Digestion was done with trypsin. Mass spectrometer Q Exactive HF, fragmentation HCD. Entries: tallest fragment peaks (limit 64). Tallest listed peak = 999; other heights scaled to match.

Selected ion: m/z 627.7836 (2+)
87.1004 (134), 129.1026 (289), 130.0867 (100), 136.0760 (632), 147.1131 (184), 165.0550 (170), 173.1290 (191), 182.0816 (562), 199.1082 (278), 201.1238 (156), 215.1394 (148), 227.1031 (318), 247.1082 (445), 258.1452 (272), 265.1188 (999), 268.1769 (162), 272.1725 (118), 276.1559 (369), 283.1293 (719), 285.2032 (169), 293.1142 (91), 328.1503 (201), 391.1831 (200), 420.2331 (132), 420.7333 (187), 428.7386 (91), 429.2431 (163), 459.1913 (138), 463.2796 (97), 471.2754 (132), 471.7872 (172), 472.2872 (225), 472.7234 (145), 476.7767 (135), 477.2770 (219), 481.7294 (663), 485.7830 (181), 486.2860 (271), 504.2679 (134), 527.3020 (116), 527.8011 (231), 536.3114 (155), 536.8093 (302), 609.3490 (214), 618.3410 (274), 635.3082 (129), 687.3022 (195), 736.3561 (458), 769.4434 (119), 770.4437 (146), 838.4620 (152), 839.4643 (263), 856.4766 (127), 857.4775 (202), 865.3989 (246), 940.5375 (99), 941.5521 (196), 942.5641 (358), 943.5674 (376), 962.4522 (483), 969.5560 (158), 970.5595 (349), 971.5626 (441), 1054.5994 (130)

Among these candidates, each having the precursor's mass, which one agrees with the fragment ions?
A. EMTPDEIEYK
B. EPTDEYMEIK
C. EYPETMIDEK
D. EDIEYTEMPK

Final answer: C, EYPETMIDEK. Ion matches (b and y): 2 for A, 3 for B, 10 for C and 1 for D.

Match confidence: 99%
Identified fragments: 129.1026: y1-H2O, 130.0867: y1-NH3, 136.0760: imm Y, 147.1131: y1, 258.1452: y2-H2O, 265.1188: a2, 276.1559: y2, 293.1142: b2, 328.1503: internal PET, 391.1831: y3, 459.1913: internal PETM, 472.7234: y8-H2O²⁺, 481.7294: y8²⁺, 504.2679: y4, 635.3082: y5, 687.3022: internal PETMID, 736.3561: y6, 865.3989: y7, 962.4522: y8